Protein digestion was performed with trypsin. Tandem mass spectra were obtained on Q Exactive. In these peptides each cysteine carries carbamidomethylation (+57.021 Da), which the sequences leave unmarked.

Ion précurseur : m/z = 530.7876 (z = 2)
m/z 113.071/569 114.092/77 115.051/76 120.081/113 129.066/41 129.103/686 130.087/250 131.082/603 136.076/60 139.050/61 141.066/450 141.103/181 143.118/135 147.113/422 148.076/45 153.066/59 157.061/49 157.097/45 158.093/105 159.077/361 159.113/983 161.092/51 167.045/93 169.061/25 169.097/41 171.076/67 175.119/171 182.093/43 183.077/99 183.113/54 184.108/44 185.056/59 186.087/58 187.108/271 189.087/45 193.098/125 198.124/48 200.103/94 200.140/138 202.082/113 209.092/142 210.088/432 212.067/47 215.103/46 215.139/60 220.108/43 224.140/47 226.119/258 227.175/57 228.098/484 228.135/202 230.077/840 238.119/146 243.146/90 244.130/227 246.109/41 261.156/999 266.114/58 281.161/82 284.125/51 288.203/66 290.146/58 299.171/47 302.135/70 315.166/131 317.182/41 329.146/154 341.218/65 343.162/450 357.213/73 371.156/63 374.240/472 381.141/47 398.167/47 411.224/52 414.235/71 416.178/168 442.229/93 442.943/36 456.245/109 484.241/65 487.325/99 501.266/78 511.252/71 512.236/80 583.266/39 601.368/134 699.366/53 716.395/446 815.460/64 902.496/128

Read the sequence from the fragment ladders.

Precursor neutral mass is 1059.561 Da (m/z 530.7876, charge state 2+).

y series (read from the C-terminus; start 19.018, water plus a proton):
y1 147.113: +128.095 = K
y2 261.156: +114.043 = N
y3 374.240: +113.084 = L/I
y4 487.325: +113.085 = L/I
y5 601.368: +114.043 = N
y6 716.395: +115.027 = D
y7 815.460: +99.065 = V
y8 902.496: +87.036 = S
Step from the last y ion to MH+: 158.07 = a gap consistent with A + S, or G + T

Here is the b series, read from the N-terminus and starting from a proton (1.007):
b2 159.077: +158.070 = a gap consistent with A + S, or G + T
b3 246.109: +87.032 = S

What the steps support is [158.070 Da]SVDNLLNK; they leave the rest open. L = Leu or Ile.

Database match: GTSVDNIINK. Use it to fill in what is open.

GT weighs 158.069, for the gap of 158.070.
The whole peptide comes to 1059.556 Da, against 1059.561 measured.

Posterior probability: 99%
Annotated peaks:
y2	261.156
y1-18	129.103
a2	131.082
b3-18	228.098
y3	374.240
int. DNI	343.162
b2-18	141.066
y6	716.395
y1	147.113
b2	159.077
y1-17	130.087
y2-17	244.130
int. SVDN	416.178
int. VDN	329.146
y5	601.368
y8	902.496
int. DNII	456.245
y4	487.325
int. VDNI	442.229
y2-18	243.146
y3-17	357.213
int. SVD	302.135
int. NII	341.218
y7	815.460
y6-17	699.366
int. SVD-18	284.125
b3	246.109